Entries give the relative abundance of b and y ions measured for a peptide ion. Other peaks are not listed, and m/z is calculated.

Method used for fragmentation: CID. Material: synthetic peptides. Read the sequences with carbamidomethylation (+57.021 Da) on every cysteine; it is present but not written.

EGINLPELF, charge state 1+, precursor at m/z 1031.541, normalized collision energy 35
414.198 20 b4
505.266 999 y4
527.282 130 b5
618.350 110 y5
624.335 30 b6
732.393 50 y6
753.378 110 b7
845.477 20 y7
866.462 609 b8

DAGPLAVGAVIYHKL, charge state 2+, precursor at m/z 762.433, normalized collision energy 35
260.197 90 y2
341.146 10 b4
397.256 170 y3
454.230 60 b5
525.267 220 b6
535.821 30 y10²⁺
560.319 260 y4
592.364 20 y11²⁺
624.335 190 b7
632.838 20 b13²⁺
640.890 529 y12²⁺
669.401 470 y13²⁺
673.403 260 y5
681.357 40 b8
696.885 170 b14²⁺
704.919 529 y14²⁺
752.394 30 b9
772.472 100 y6
843.509 120 y7
851.462 140 b10
900.530 999 y8
964.546 130 b11
999.599 669 y9
1070.636 260 y10
1127.609 70 b12
1183.720 20 y11
1264.668 180 b13
1280.772 20 y12

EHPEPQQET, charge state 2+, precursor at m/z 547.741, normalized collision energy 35
249.108 110 y2
267.109 50 b2
359.661 60 b6²⁺
377.167 60 y3
423.691 70 b7²⁺
483.220 20 y8²⁺
488.212 999 b8²⁺
493.204 180 b4
602.278 170 y5
718.315 130 b6
828.373 110 y7
846.374 210 b7
975.417 80 b8

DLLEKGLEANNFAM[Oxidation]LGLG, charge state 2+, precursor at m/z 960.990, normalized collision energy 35
342.202 20 b3
359.229 50 y4
471.245 60 b4
506.264 60 y5
577.301 70 y6
599.340 30 b5
656.361 20 b6
672.843 10 b12²⁺
708.362 40 b13²⁺
724.370 70 y7
725.872 10 y14²⁺
769.445 250 b7
781.880 190 b14²⁺
790.393 80 y15²⁺
838.413 430 y8
846.935 100 y16²⁺
866.932 809 b16²⁺
898.488 360 b8
903.477 30 y17²⁺
923.474 999 b17²⁺
952.456 150 y9
969.525 80 b9
1023.493 220 y10
1083.568 130 b10
1152.535 150 y11
1197.611 80 b11
1265.620 20 y12
1322.641 70 y13
1344.679 130 b12
1415.717 100 b13
1450.736 30 y14
1562.752 100 b14
1675.836 10 b15

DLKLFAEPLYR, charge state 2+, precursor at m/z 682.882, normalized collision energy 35
229.118 50 b2
339.184 40 y5²⁺
357.213 80 b3
409.226 20 b7²⁺
451.266 10 y3
470.297 370 b4
504.779 20 y8²⁺
514.295 30 b9²⁺
548.319 390 y4
568.827 799 y9²⁺
595.826 50 b10²⁺
617.366 380 b5
625.369 400 y10²⁺
677.362 60 y5
688.403 10 b6
748.399 390 y6
817.445 110 b7
895.467 999 y7
1008.551 629 y8
1027.582 20 b9
1136.646 40 y9
1190.646 30 b10

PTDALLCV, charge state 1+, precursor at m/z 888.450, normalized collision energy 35
278.117 30 y2
314.135 260 b3
385.172 190 b4
391.201 40 y3
498.256 509 b5
504.285 120 y4
575.322 50 y5
611.340 999 b6
690.349 20 y6
771.371 599 b7

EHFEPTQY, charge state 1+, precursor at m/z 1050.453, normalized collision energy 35
310.140 30 y2
411.187 40 y3
414.177 130 b3
508.240 999 y4
543.220 400 b4
637.283 160 y5
640.273 20 b5
741.320 50 b6
784.351 170 y6
869.379 659 b7
921.410 80 y7

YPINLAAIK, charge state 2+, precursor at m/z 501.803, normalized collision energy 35
147.113 20 y1
260.197 20 y2
261.123 100 b2
331.234 40 y3
374.207 40 b3
402.271 50 y4
420.271 999 y8²⁺
488.250 20 b4
515.355 60 y5
601.334 10 b5
629.398 260 y6
672.372 20 b6
742.482 350 y7
743.409 140 b7
839.535 180 y8
856.493 40 b8

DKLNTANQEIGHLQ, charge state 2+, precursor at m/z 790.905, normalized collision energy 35
244.129 40 b2
260.160 90 y2
357.213 120 b3
397.219 100 y3
454.241 450 y4
471.256 70 b4
555.781 60 y10²⁺
564.288 10 b10²⁺
567.325 280 y5
572.304 70 b5
612.802 20 y11²⁺
643.341 210 b6
661.328 999 b12²⁺
669.344 50 y12²⁺
696.367 270 y6
717.870 839 b13²⁺
733.392 360 y13²⁺
757.384 80 b7
824.426 110 y7
885.442 80 b8
938.469 509 y8
1009.506 390 y9
1014.485 200 b9
1110.554 490 y10
1127.569 410 b10
1184.591 170 b11
1224.597 410 y11
1321.650 210 b12
1337.681 240 y12
1434.734 40 b13

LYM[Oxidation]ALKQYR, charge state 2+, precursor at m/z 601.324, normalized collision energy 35
175.119 100 y1
277.155 110 b2
338.182 220 y2
368.707 10 b6²⁺
389.732 50 y6²⁺
424.190 130 b3
432.736 40 b7²⁺
463.250 999 y7²⁺
466.241 649 y3
495.227 280 b4
544.781 749 y8²⁺
594.336 799 y4
608.311 140 b5
707.420 460 y5
736.406 30 b6
778.457 829 y6
864.465 130 b7
925.492 450 y7
1027.528 80 b8

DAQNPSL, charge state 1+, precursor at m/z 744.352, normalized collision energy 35
219.134 20 y2
315.130 100 b3
316.187 360 y3
429.173 999 b4
430.230 320 y4
526.226 160 b5
558.288 170 y5
613.258 250 b6
629.325 30 y6